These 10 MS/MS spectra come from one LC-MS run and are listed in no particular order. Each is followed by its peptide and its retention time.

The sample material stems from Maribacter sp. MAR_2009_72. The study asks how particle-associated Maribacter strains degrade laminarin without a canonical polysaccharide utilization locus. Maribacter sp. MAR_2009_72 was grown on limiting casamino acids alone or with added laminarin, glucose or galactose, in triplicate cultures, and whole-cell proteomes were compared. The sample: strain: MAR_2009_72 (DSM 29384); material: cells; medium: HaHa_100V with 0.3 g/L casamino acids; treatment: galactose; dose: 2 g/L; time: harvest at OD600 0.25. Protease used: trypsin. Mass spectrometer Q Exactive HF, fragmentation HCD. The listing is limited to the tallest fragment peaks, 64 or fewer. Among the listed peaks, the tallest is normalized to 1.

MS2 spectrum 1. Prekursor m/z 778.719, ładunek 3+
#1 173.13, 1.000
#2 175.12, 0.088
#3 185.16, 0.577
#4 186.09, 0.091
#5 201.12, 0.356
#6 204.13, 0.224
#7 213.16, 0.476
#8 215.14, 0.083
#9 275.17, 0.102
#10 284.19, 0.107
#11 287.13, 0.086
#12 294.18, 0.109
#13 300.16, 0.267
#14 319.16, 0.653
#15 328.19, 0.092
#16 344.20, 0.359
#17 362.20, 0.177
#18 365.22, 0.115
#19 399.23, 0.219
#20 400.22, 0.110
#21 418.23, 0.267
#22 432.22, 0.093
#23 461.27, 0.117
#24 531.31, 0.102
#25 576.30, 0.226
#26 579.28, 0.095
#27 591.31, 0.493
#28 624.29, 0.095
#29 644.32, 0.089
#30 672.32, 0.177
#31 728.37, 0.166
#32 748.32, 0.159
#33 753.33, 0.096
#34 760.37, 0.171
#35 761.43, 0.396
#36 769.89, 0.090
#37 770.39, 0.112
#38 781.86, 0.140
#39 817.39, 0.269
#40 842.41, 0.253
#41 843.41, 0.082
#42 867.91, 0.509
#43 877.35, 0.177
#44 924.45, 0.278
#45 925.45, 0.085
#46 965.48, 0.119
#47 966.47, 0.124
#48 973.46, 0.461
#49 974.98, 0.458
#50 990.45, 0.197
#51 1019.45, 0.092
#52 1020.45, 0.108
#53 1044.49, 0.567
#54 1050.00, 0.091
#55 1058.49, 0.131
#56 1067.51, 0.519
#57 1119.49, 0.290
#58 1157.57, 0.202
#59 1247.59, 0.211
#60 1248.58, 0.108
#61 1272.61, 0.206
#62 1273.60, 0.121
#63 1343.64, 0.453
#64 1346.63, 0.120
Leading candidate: SLGQTLTASEVKELENSDQER (99%)
Peak identities: 175.12 y(1), 432.22 y(3), 748.32 y(6), 877.35 y(7), 990.45 y(8), 1119.49 y(9), 1247.59 y(10), 624.29 y(10)^2, 781.86 y(13)^2, 817.39 y(14)^2, 867.91 y(15)^2, 924.45 y(16)^2, 974.98 y(17)^2, 1067.51 y(19)^2, 201.12 b(2), 287.13 y(2)-NH3, 966.47 y(17)-NH3^2, 1058.49 y(19)-H2O^2, 842.41 b(9)-NH3, 173.13 a(2), 400.22 int. LGQT
Retention time: 48.0 min

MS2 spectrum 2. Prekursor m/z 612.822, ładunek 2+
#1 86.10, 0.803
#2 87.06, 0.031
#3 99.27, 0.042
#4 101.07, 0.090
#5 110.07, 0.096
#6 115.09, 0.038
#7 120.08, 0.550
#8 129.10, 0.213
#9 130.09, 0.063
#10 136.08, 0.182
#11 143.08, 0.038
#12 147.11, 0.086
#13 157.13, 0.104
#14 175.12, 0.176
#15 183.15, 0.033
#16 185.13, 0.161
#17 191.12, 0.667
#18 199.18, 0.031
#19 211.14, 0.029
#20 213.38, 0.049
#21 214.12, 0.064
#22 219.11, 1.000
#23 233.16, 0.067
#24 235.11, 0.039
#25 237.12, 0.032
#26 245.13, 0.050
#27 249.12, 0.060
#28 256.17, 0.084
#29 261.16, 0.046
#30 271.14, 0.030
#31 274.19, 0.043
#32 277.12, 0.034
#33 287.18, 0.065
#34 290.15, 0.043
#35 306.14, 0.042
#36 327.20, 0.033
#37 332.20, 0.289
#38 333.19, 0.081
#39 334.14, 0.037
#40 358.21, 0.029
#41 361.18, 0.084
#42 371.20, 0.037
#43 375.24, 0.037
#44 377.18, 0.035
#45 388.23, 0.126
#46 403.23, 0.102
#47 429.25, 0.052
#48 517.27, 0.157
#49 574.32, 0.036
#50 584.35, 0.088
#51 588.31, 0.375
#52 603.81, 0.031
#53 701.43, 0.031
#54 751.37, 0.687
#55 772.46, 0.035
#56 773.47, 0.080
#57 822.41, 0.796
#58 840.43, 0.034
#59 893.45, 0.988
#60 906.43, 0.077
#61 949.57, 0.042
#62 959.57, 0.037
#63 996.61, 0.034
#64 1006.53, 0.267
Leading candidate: AFIAAYAENVR (99%)
Peak identities: 175.12 y(1), 274.19 y(2), 388.23 y(3), 517.27 y(4), 588.31 y(5), 751.37 y(6), 822.41 y(7), 893.45 y(8), 1006.53 y(9), 219.11 b(2), 332.20 b(3), 403.23 b(4), 371.20 y(3)-NH3, 191.12 a(2), 375.24 a(4), 603.81 prec-H2O^2, 115.09 int. AA-CO, 143.08 int. AA, 157.13 int. IA-CO, 185.13 int. IA, 214.12 int. NV, 233.16 int. FI-CO, 235.11 int. AY, 256.17 int. IAA, 261.16 int. FI, 306.14 int. AAY, 377.18 int. AAYA, 86.10 imm L/I, 87.06 imm N, 120.08 imm F, 136.08 imm Y
Retention time: 44.8 min

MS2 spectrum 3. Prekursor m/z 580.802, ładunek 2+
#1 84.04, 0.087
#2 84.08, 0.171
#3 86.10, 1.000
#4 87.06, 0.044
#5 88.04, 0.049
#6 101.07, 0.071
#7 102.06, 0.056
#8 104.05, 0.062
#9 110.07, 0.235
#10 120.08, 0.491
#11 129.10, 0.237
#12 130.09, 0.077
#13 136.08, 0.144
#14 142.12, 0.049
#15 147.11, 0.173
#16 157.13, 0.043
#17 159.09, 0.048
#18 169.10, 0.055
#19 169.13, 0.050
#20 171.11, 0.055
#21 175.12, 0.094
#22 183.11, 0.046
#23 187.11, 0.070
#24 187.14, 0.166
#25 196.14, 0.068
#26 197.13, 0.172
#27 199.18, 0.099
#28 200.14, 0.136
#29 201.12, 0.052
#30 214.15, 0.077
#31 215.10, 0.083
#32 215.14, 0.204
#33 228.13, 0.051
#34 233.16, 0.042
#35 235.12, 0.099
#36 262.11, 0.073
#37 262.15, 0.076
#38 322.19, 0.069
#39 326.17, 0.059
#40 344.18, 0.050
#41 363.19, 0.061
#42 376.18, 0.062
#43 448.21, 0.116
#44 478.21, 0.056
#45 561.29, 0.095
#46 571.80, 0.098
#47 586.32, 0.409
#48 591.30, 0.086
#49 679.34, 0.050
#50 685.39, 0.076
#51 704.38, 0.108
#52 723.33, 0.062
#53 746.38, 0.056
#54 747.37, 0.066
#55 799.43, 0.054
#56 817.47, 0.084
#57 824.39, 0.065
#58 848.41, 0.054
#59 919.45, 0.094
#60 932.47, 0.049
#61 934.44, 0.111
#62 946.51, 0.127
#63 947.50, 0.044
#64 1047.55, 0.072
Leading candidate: VDFNVPLNDK (99%)
Peak identities: 147.11 y(1), 376.18 y(3), 586.32 y(5), 685.39 y(6), 799.43 y(7), 946.51 y(8), 215.10 b(2), 129.10 y(1)-H2O, 130.09 y(1)-NH3, 187.11 a(2), 571.80 prec-H2O^2, 84.08 imm K-NH3, 86.10 imm L/I, 87.06 imm N, 88.04 imm D, 120.08 imm F
Retention time: 49.5 min

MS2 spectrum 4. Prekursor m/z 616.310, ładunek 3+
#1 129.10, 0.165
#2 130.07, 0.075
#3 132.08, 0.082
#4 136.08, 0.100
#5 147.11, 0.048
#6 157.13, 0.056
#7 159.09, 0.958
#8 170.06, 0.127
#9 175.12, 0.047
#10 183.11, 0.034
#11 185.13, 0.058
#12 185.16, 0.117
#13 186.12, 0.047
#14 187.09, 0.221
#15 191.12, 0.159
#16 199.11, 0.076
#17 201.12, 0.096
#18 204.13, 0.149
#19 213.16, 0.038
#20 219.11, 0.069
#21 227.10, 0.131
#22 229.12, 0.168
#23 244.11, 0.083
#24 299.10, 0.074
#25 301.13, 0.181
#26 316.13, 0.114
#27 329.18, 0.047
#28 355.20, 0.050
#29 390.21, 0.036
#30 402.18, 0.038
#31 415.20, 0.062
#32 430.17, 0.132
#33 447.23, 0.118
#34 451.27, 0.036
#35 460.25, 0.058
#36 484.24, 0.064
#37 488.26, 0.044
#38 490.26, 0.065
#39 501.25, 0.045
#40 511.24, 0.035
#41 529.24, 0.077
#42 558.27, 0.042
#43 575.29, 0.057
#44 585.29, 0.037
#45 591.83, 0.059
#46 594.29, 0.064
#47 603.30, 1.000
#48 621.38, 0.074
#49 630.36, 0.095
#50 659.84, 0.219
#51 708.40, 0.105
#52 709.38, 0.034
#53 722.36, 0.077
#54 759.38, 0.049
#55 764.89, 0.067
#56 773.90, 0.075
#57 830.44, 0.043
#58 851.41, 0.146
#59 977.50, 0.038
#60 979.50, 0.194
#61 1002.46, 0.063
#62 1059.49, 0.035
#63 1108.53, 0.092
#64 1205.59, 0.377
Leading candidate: GGWEVIPEKEFQGWGK (99%)
Peak identities: 147.11 y(1), 204.13 y(2), 390.21 y(3), 447.23 y(4), 575.29 y(5), 722.36 y(6), 851.41 y(7), 979.50 y(8), 490.26 y(8)^2, 1205.59 y(10), 603.30 y(10)^2, 659.84 y(11)^2, 709.38 y(12)^2, 773.90 y(13)^2, 301.13 b(3), 430.17 b(4), 529.24 b(5), 129.10 y(1)-H2O, 186.12 y(2)-H2O, 558.27 y(5)-NH3, 594.29 y(10)-H2O^2, 764.89 y(13)-H2O^2, 402.18 a(4), 501.25 a(5), 185.16 int. VI-CO, 199.11 int. PE-CO, 201.12 int. EV-CO, 213.16 int. VI, 227.10 int. PE, 229.12 int. EV, 244.11 int. GW, 316.13 int. WE, 355.20 int. PEK, 415.20 int. WEV, 484.24 int. PEKE, 159.09 imm W
Retention time: 61.6 min

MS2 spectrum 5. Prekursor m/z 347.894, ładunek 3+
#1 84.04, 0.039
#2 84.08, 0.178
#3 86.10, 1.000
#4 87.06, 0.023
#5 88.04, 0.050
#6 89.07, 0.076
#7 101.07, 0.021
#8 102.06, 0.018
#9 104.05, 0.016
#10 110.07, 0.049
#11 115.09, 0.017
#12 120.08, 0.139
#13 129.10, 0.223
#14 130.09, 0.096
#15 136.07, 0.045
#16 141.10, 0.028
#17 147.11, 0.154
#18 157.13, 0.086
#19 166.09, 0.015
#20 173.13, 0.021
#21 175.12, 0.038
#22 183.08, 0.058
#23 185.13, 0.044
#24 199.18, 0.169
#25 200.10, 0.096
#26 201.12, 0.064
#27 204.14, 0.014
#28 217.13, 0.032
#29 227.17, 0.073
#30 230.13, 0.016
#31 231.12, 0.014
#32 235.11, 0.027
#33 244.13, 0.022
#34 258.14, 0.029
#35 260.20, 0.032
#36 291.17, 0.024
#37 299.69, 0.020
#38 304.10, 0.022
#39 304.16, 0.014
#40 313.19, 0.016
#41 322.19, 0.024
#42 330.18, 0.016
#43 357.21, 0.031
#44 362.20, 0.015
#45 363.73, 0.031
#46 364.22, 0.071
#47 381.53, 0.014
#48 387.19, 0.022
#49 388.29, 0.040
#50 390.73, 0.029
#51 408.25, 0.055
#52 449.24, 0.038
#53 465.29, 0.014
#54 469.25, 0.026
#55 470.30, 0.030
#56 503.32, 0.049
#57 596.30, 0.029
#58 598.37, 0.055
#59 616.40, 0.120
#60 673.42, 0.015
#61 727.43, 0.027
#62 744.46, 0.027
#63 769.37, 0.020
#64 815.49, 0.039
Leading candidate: LIAQLDKLK (99%)
Peak identities: 147.11 y(1), 260.20 y(2), 388.29 y(3), 503.32 y(4), 616.40 y(5), 744.46 y(6), 815.49 y(7), 408.25 y(7)^2, 227.17 b(2), 129.10 y(1)-H2O, 130.09 y(1)-NH3, 727.43 y(6)-NH3, 363.73 y(6)-H2O^2, 364.22 y(6)-NH3^2, 199.18 a(2), 157.13 int. IA-CO, 185.13 int. IA, 200.10 int. AQ, 244.13 int. DK, 313.19 int. IAQ, 357.21 int. LDK, 470.30 int. LDKL, 84.04 imm Q-NH3, 84.08 imm K-NH3, 86.10 imm L/I, 88.04 imm D, 101.07 imm Q
Retention time: 37.0 min

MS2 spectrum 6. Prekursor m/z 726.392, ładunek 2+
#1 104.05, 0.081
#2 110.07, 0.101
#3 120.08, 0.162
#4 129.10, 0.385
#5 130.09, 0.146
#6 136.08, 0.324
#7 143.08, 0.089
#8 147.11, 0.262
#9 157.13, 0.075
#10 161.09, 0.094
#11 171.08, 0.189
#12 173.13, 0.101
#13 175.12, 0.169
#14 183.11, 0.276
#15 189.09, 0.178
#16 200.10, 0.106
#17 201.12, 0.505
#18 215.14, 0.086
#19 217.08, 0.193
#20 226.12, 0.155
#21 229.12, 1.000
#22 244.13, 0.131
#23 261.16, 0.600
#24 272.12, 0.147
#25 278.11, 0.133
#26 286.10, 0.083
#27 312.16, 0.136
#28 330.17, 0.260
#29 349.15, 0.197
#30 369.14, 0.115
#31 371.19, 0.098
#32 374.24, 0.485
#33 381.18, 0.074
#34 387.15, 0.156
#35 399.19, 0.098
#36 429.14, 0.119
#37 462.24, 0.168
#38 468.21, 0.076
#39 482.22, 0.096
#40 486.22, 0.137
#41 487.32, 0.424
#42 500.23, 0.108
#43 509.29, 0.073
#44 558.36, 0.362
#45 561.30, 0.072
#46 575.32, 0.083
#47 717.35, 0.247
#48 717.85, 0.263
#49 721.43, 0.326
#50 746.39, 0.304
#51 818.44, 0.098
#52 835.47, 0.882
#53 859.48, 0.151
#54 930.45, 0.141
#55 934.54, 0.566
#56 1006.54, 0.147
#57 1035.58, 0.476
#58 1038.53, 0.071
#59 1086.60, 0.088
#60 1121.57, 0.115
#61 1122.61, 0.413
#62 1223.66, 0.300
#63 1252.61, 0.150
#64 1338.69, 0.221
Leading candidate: IDTSTVNYALLNK (99%)
Peak identities: 147.11 y(1), 261.16 y(2), 374.24 y(3), 487.32 y(4), 558.36 y(5), 721.43 y(6), 835.47 y(7), 934.54 y(8), 1035.58 y(9), 1122.61 y(10), 1223.66 y(11), 1338.69 y(12), 229.12 b(2), 330.17 b(3), 129.10 y(1)-H2O, 130.09 y(1)-NH3, 244.13 y(2)-NH3, 818.44 y(7)-NH3, 509.29 y(9)-H2O^2, 312.16 b(3)-H2O, 399.19 b(4)-H2O, 500.23 b(5)-H2O, 201.12 a(2), 161.09 int. TS-CO, 171.08 int. TS-H2O, 189.09 int. TS, 217.08 int. DT, 278.11 int. NY, 349.15 int. NYA, 462.24 int. NYAL, 136.08 imm Y
Retention time: 52.1 min

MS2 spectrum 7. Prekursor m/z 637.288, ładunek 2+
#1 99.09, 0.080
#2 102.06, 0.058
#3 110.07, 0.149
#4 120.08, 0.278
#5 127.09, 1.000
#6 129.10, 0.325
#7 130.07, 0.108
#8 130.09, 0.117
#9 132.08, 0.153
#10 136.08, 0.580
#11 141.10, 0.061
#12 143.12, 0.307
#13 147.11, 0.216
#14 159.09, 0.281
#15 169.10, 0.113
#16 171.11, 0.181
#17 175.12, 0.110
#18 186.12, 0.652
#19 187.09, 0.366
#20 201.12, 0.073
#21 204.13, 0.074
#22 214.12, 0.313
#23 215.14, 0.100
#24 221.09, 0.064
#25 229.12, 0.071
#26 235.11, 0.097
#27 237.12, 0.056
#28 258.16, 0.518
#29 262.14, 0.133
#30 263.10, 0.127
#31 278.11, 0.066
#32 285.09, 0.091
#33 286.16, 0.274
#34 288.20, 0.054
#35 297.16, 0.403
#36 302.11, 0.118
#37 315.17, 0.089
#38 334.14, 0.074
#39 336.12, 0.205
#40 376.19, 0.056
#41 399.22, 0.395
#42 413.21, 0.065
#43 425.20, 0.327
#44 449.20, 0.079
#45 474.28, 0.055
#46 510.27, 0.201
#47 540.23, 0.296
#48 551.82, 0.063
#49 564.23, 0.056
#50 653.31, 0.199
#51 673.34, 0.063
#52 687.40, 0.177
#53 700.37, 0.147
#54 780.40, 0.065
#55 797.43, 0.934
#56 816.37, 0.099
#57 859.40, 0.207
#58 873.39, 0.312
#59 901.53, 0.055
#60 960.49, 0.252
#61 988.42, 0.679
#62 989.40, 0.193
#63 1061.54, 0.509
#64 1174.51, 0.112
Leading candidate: VWDGYIDYDK (99%)
Peak identities: 147.11 y(1), 262.14 y(2), 425.20 y(3), 540.23 y(4), 653.31 y(5), 816.37 y(6), 873.39 y(7), 988.42 y(8), 1174.51 y(9), 286.16 b(2), 129.10 y(1)-H2O, 130.09 y(1)-NH3, 258.16 a(2), 336.12 int. DGY, 449.20 int. DGYI, 136.08 imm Y, 159.09 imm W
Apparently also in the isolation window: NVTYPPEIWR (2+, m/z 637.83): 175.12 y(1), 214.12 b(2), 315.17 b(3), 474.28 y(3), 700.37 y(5), 797.43 y(6), 960.49 y(7), 1061.54 y(8)
Retention time: 52.8 min

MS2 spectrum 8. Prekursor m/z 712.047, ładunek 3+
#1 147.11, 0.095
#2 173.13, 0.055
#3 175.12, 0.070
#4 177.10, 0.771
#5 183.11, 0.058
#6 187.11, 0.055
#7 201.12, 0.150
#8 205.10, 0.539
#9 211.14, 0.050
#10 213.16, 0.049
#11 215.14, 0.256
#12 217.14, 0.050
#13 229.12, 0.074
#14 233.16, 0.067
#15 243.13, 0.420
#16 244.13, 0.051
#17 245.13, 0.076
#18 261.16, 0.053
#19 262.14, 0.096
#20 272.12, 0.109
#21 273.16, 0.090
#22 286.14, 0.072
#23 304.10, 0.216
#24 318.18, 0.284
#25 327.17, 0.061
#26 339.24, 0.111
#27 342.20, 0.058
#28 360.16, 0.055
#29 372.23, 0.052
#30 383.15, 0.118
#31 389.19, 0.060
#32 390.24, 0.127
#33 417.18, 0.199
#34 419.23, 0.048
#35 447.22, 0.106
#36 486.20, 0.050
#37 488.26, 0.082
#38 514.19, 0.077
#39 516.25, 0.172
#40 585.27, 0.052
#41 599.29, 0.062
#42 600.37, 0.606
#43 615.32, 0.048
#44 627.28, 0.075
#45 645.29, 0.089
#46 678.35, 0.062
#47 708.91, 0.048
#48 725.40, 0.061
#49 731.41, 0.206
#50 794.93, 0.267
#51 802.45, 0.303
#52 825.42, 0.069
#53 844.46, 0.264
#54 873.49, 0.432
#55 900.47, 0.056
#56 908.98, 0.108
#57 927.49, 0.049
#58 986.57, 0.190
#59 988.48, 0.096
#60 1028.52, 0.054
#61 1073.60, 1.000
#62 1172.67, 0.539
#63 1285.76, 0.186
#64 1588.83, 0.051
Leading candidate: GFLEVGDMLVSLAAMPIKDK (99%)
Peak identities: 147.11 y(1), 262.14 y(2), 390.24 y(3), 600.37 y(5), 731.41 y(6), 802.45 y(7), 873.49 y(8), 986.57 y(9), 1073.60 y(10), 1172.67 y(11), 1285.76 y(12), 708.91 y(13)^2, 794.93 y(15)^2, 844.46 y(16)^2, 908.98 y(17)^2, 205.10 b(2), 318.18 b(3), 447.22 b(4), 372.23 y(3)-H2O, 187.11 y(3)-NH3^2, 900.47 y(17)-NH3^2, 177.10 a(2), 419.23 a(4), 173.13 int. SL-CO, 183.11 int. SL-H2O, 201.12 int. SL, 211.14 int. PI, 213.16 int. LV, 215.14 int. LE-CO, 217.14 int. ML-CO, 229.12 int. EV, 233.16 int. FL-CO, 243.13 int. LE, 245.13 int. ML, 261.16 int. FL, 272.12 int. VGD, 286.14 int. EVG, 304.10 int. GDM, 339.24 int. PIK, 342.20 int. LEV, 360.16 int. DML, 417.18 int. GDML
Retention time: 81.7 min

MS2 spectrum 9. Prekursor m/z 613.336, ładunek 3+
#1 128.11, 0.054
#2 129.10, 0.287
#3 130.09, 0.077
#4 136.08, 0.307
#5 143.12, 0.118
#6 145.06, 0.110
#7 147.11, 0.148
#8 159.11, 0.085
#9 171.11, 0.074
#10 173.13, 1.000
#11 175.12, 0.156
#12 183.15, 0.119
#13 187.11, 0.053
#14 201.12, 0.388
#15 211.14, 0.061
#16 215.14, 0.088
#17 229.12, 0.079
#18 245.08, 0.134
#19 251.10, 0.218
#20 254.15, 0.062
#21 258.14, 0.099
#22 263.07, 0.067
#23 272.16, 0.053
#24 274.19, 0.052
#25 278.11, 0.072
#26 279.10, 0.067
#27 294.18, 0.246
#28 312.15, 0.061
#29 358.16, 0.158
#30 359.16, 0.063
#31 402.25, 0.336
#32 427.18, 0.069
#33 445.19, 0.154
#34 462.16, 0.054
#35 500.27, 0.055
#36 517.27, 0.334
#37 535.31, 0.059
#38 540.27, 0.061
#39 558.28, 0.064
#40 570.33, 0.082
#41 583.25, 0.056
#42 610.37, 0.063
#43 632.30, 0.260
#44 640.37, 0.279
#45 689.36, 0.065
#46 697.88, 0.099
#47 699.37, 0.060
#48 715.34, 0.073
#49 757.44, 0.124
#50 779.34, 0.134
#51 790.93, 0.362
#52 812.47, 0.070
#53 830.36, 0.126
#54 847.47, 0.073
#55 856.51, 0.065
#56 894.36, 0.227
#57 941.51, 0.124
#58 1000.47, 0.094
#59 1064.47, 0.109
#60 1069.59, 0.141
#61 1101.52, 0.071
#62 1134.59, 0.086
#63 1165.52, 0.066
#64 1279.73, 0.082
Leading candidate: SGLSVDPIKELEYIFK (99%)
Peak identities: 147.11 y(1), 294.18 y(2), 570.33 y(4), 699.37 y(5), 941.51 y(7), 1069.59 y(8), 1279.73 y(10), 640.37 y(10)^2, 697.88 y(11)^2, 790.93 y(13)^2, 847.47 y(14)^2, 145.06 b(2), 258.14 b(3), 129.10 y(1)-H2O, 130.09 y(1)-NH3, 689.36 y(11)-NH3^2, 312.15 int. VDP, 136.08 imm Y
Retention time: 79.9 min

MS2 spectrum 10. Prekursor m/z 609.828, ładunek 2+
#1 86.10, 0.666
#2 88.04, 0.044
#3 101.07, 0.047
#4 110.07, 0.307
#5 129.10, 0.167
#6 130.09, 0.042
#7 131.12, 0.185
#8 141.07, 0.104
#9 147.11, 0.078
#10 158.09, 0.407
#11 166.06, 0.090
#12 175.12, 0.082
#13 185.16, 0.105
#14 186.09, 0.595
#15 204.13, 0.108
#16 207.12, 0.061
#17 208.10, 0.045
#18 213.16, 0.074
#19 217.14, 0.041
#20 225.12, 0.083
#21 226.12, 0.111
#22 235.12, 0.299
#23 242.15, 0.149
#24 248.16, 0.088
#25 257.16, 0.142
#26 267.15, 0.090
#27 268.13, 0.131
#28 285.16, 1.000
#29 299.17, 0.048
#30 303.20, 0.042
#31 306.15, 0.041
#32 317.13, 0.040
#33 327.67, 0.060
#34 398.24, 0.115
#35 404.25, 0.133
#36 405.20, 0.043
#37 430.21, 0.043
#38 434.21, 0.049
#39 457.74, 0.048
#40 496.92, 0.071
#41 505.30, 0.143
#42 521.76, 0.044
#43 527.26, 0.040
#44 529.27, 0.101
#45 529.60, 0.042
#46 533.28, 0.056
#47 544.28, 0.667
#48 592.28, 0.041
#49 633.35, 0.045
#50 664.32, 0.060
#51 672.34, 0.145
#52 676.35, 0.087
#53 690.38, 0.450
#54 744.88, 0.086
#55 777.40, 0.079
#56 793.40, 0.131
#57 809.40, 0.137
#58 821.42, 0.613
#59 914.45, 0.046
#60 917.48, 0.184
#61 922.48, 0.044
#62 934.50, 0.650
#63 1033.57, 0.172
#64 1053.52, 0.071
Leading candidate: NAVIMGQTGVTK (99%)
Peak identities: 147.11 y(1), 248.16 y(2), 404.25 y(4), 505.30 y(5), 633.35 y(6), 690.38 y(7), 821.42 y(8), 934.50 y(9), 1033.57 y(10), 186.09 b(2), 285.16 b(3), 398.24 b(4), 129.10 y(1)-H2O, 130.09 y(1)-NH3, 917.48 y(9)-NH3, 267.15 b(3)-H2O, 268.13 b(3)-NH3, 158.09 a(2), 257.16 a(3), 185.16 int. VI-CO, 213.16 int. VI, 317.13 int. MGQ, 430.21 int. IMGQ, 86.10 imm L/I, 101.07 imm Q
Retention time: 30.2 min